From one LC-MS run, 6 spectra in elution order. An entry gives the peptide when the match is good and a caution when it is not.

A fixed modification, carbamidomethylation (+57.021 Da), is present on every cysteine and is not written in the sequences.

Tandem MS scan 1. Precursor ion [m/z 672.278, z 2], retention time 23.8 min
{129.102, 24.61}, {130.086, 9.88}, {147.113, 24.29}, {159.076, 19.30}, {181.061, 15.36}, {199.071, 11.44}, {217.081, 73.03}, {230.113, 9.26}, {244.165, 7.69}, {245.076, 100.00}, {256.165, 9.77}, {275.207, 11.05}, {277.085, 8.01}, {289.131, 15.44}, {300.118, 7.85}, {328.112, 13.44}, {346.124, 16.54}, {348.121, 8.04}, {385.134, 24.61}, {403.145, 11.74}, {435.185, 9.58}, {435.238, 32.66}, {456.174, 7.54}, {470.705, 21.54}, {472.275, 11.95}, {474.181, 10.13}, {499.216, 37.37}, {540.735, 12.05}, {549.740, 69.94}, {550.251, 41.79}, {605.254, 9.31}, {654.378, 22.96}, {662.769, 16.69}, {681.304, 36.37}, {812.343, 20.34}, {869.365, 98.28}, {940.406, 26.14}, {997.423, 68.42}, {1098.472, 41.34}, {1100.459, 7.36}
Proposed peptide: DETGAGMMDCKK via the M+1 peak 99%
Fragment assignments:
{129.102, 24.61} (y1-H2O+), {130.086, 9.88} (y1-NH3+), {147.113, 24.29} (y1+), {159.076, 19.30} (internal TG), {181.061, 15.36} (n/a), {199.071, 11.44} (n/a), {217.081, 73.03} (a2+), {230.113, 9.26} (internal TGA), {244.165, 7.69} (n/a), {245.076, 100.00} (b2+), {256.165, 9.77} (n/a), {275.207, 11.05} (y2+), {277.085, 8.01} (n/a), {289.131, 15.44} (internal CK), {300.118, 7.85} (n/a), {328.112, 13.44} (b3-H2O+), {346.124, 16.54} (b3+), {348.121, 8.04} (n/a), {385.134, 24.61} (b4-H2O+), {403.145, 11.74} (b4+), {435.185, 9.58} (y7++), {435.238, 32.66} (y3+), {456.174, 7.54} (b5-H2O+), {470.705, 21.54} (y8++), {472.275, 11.95} (n/a), {474.181, 10.13} (b5+), {499.216, 37.37} (y9++), {540.735, 12.05} (y10-H2O++), {549.740, 69.94} (y10++), {550.251, 41.79} (n/a), {605.254, 9.31} (y11-H2O++), {654.378, 22.96} (n/a), {662.769, 16.69} (parent-H2O++), {681.304, 36.37} (y5+), {812.343, 20.34} (y6+), {869.365, 98.28} (y7+), {940.406, 26.14} (y8+), {997.423, 68.42} (y9+), {1098.472, 41.34} (y10+), {1100.459, 7.36} (n/a)

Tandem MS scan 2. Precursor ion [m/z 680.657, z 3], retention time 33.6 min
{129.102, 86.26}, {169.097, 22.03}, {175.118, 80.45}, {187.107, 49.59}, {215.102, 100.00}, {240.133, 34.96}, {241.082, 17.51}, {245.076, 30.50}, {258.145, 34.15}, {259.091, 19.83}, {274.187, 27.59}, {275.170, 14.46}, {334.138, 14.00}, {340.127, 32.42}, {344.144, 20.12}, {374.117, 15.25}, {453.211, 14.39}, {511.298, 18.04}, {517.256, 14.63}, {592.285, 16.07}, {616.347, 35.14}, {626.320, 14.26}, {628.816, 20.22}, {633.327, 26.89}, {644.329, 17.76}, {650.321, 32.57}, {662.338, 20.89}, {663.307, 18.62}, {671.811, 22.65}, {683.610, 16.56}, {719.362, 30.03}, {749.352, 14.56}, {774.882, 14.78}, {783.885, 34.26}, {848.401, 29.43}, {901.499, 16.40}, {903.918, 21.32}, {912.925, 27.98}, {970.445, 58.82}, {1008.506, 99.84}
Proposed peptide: VDEEETAEKPGIDDHVQK via the M+1 peak 99%
Fragment assignments:
{129.102, 86.26} (y1-H2O+), {169.097, 22.03} (n/a), {175.118, 80.45} (n/a), {187.107, 49.59} (a2+), {215.102, 100.00} (b2+), {240.133, 34.96} (n/a), {241.082, 17.51} (internal EE-H2O), {245.076, 30.50} (internal DE), {258.145, 34.15} (y2-NH3+), {259.091, 19.83} (internal EE), {274.187, 27.59} (n/a), {275.170, 14.46} (y2+), {334.138, 14.00} (n/a), {340.127, 32.42} (n/a), {344.144, 20.12} (b3+), {374.117, 15.25} (internal DEE), {453.211, 14.39} (n/a), {511.298, 18.04} (y4+), {517.256, 14.63} (n/a), {592.285, 16.07} (n/a), {616.347, 35.14} (n/a), {626.320, 14.26} (y5+), {628.816, 20.22} (n/a), {633.327, 26.89} (y11++), {644.329, 17.76} (n/a), {650.321, 32.57} (n/a), {662.338, 20.89} (n/a), {663.307, 18.62} (n/a), {671.811, 22.65} (n/a), {683.610, 16.56} (n/a), {719.362, 30.03} (y13++), {749.352, 14.56} (n/a), {774.882, 14.78} (y14-H2O++), {783.885, 34.26} (y14++), {848.401, 29.43} (y15++), {901.499, 16.40} (n/a), {903.918, 21.32} (y16-H2O++), {912.925, 27.98} (y16++), {970.445, 58.82} (y17++), {1008.506, 99.84} (y9+)

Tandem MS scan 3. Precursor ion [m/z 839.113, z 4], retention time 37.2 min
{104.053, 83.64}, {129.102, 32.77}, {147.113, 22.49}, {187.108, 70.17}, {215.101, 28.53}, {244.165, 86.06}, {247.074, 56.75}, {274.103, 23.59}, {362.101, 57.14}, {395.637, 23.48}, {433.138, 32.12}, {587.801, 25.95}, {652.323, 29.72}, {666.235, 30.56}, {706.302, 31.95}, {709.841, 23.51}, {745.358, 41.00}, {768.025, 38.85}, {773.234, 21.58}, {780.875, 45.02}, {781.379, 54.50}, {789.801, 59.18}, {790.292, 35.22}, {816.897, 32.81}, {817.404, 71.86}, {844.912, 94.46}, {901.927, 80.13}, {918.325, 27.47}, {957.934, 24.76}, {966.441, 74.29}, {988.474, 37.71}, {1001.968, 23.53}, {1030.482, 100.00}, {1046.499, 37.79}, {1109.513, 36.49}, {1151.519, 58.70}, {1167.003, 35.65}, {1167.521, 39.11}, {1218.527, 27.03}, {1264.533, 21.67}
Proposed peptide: MDDADNQQTDGTGAENGAAADEKPSKMETEPK via the M+2 peak 99%
Fragment assignments:
{104.053, 83.64} (imm. M), {129.102, 32.77} (y1-H2O+), {147.113, 22.49} (y1+), {187.108, 70.17} (y3++), {215.101, 28.53} (n/a), {244.165, 86.06} (y2+), {247.074, 56.75} (b2+), {274.103, 23.59} (internal TDG), {362.101, 57.14} (b3+), {395.637, 23.48} (n/a), {433.138, 32.12} (b4+), {587.801, 25.95} (y10++), {652.323, 29.72} (y11++), {666.235, 30.56} (n/a), {706.302, 31.95} (n/a), {709.841, 23.51} (y12++), {745.358, 41.00} (y13++), {768.025, 38.85} (n/a), {773.234, 21.58} (b7-NH3+), {780.875, 45.02} (y14++), {781.379, 54.50} (y14++ 13C), {789.801, 59.18} (n/a), {790.292, 35.22} (n/a), {816.897, 32.81} (n/a), {817.404, 71.86} (n/a), {844.912, 94.46} (y16++), {901.927, 80.13} (y17++), {918.325, 27.47} (b8+), {957.934, 24.76} (y18-NH3++), {966.441, 74.29} (y18++), {988.474, 37.71} (n/a), {1001.968, 23.53} (y19++), {1030.482, 100.00} (y20++), {1046.499, 37.79} (y9+), {1109.513, 36.49} (y22++), {1151.519, 58.70} (n/a), {1167.003, 35.65} (n/a), {1167.521, 39.11} (n/a), {1218.527, 27.03} (n/a), {1264.533, 21.67} (n/a)

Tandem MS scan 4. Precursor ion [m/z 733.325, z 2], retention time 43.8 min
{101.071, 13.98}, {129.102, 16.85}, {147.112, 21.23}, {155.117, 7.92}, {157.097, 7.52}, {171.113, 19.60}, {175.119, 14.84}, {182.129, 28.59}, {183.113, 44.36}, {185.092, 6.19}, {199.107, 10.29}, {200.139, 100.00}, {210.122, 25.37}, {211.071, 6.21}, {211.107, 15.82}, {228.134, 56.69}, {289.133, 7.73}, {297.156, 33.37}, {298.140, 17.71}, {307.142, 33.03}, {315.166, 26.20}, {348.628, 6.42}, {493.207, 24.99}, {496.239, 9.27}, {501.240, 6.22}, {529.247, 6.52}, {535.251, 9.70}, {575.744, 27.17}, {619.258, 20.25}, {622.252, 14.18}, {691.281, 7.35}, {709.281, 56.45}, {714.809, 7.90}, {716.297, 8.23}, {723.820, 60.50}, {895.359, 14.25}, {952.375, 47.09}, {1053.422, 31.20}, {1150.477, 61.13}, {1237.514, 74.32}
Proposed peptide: QVSPTGWSEGECK via the M+1 peak 99%
Fragment assignments:
{101.071, 13.98} (a1+), {129.102, 16.85} (y1-H2O+), {147.112, 21.23} (y1+), {155.117, 7.92} (n/a), {157.097, 7.52} (internal SP-CO), {171.113, 19.60} (internal PT-CO), {175.119, 14.84} (n/a), {182.129, 28.59} (n/a), {183.113, 44.36} (n/a), {185.092, 6.19} (internal SP), {199.107, 10.29} (internal PT), {200.139, 100.00} (a2+), {210.122, 25.37} (b2-H2O+), {211.071, 6.21} (n/a), {211.107, 15.82} (b2-NH3+), {228.134, 56.69} (b2+), {289.133, 7.73} (y2-H2O+), {297.156, 33.37} (b3-H2O+), {298.140, 17.71} (b3-NH3+), {307.142, 33.03} (y2+), {315.166, 26.20} (b3+), {348.628, 6.42} (n/a), {493.207, 24.99} (y4+), {496.239, 9.27} (b5-NH3+), {501.240, 6.22} (n/a), {529.247, 6.52} (n/a), {535.251, 9.70} (n/a), {575.744, 27.17} (y10++), {619.258, 20.25} (y11++), {622.252, 14.18} (y5+), {691.281, 7.35} (n/a), {709.281, 56.45} (y6+), {714.809, 7.90} (n/a), {716.297, 8.23} (n/a), {723.820, 60.50} (parent-H2O++), {895.359, 14.25} (y7+), {952.375, 47.09} (y8+), {1053.422, 31.20} (y9+), {1150.477, 61.13} (y10+), {1237.514, 74.32} (y11+)

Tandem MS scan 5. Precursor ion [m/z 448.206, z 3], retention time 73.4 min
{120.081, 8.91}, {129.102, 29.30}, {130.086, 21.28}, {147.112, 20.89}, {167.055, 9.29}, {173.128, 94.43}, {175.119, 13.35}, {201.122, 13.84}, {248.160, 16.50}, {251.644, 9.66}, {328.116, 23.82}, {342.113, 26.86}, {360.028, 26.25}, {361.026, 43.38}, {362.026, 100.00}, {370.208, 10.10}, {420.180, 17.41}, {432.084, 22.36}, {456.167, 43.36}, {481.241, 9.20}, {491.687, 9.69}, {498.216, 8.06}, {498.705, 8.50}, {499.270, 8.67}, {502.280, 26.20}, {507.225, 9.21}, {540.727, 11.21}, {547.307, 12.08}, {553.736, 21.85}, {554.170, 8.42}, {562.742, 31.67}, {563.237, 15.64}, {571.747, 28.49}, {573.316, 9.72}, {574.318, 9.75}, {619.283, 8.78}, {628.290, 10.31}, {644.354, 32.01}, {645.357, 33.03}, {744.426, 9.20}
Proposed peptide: SLEGEELDALTK and a calcium ion in place of two protons (+37.947 Da), position not fixed by the fragments 90%
Fragment assignments:
{120.081, 8.91} (n/a), {129.102, 29.30} (y1-H2O+), {130.086, 21.28} (y1-NH3+), {147.112, 20.89} (y1+), {167.055, 9.29} (n/a), {173.128, 94.43} (a2+), {175.119, 13.35} (n/a), {201.122, 13.84} (b2+), {248.160, 16.50} (y2+), {251.644, 9.66} (n/a), {328.116, 23.82} (n/a), {342.113, 26.86} (n/a), {360.028, 26.25} (n/a), {361.026, 43.38} (n/a), {362.026, 100.00} (n/a), {370.208, 10.10} (n/a), {420.180, 17.41} (n/a), {432.084, 22.36} (n/a), {456.167, 43.36} (n/a), {481.241, 9.20} (n/a), {491.687, 9.69} (n/a), {498.216, 8.06} (y9-H2O++), {498.705, 8.50} (n/a), {499.270, 8.67} (n/a), {502.280, 26.20} (n/a), {507.225, 9.21} (y9++), {540.727, 11.21} (n/a), {547.307, 12.08} (y5+), {553.736, 21.85} (n/a), {554.170, 8.42} (b5+), {562.742, 31.67} (y10-H2O++), {563.237, 15.64} (y10-NH3++), {571.747, 28.49} (y10++), {573.316, 9.72} (n/a), {574.318, 9.75} (n/a), {619.283, 8.78} (y11-H2O++), {628.290, 10.31} (y11++), {644.354, 32.01} (n/a), {645.357, 33.03} (n/a), {744.426, 9.20} (n/a)

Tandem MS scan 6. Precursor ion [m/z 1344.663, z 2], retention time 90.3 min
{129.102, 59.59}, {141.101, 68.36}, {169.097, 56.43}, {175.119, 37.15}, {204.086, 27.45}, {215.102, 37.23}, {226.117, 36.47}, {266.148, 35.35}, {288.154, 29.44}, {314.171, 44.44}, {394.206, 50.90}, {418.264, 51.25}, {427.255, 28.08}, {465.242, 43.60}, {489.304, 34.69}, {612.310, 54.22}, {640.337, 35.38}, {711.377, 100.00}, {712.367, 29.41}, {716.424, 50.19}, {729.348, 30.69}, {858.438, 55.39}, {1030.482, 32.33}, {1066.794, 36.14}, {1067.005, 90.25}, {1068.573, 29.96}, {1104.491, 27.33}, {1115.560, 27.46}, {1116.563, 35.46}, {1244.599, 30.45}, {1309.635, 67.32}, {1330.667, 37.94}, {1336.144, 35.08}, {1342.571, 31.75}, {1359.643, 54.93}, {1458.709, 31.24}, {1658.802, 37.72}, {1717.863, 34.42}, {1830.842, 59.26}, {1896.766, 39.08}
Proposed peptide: APPAQFVFGDSLVDQGNNN(+0.98)NLASLAK 65% / APPAQFVFGDSLVDQGN(+0.98)NNNLASLAK 15% / APPAQFVFGDSLVDQGNN(+0.98)NNLASLAK 10%
Same sequence; the site is what is uncertain.
Fragment assignments under the best match:
{129.102, 59.59} (y1-H2O+), {141.101, 68.36} (a2+), {169.097, 56.43} (b2+), {175.119, 37.15} (n/a), {204.086, 27.45} (n/a), {215.102, 37.23} (internal VD), {226.117, 36.47} (n/a), {266.148, 35.35} (b3+), {288.154, 29.44} (n/a), {314.171, 44.44} (n/a), {394.206, 50.90} (internal PPAQ), {418.264, 51.25} (y4+), {427.255, 28.08} (n/a), {465.242, 43.60} (b5+), {489.304, 34.69} (y5+), {612.310, 54.22} (b6+), {640.337, 35.38} (internal PPAQFV), {711.377, 100.00} (b7+), {712.367, 29.41} (n/a), {716.424, 50.19} (y7+), {729.348, 30.69} (n/a), {858.438, 55.39} (b8+), {1030.482, 32.33} (b10+), {1066.794, 36.14} (n/a), {1067.005, 90.25} (n/a), {1068.573, 29.96} (n/a), {1104.491, 27.33} (n/a), {1115.560, 27.46} (n/a), {1116.563, 35.46} (y11+), {1244.599, 30.45} (y12+), {1309.635, 67.32} (n/a), {1330.667, 37.94} (n/a), {1336.144, 35.08} (parent-NH3++), {1342.571, 31.75} (n/a), {1359.643, 54.93} (y13+), {1458.709, 31.24} (y14+), {1658.802, 37.72} (y16+), {1717.863, 34.42} (n/a), {1830.842, 59.26} (n/a), {1896.766, 39.08} (n/a)

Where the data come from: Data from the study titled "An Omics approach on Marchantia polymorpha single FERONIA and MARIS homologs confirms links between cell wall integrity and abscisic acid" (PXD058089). Material from Marchantia polymorpha was analysed. Experimental condition: run type: fraction series; material: thallus with rhizoids; pooled conditions: Tak-1, Tak-2, Mpfer-1, Mpmri-1; extract: strong cation exchange fractionation; fraction: SCX fraction 5. Peptides were produced with trypsin as the protease. Measured on Q Exactive Plus (HCD).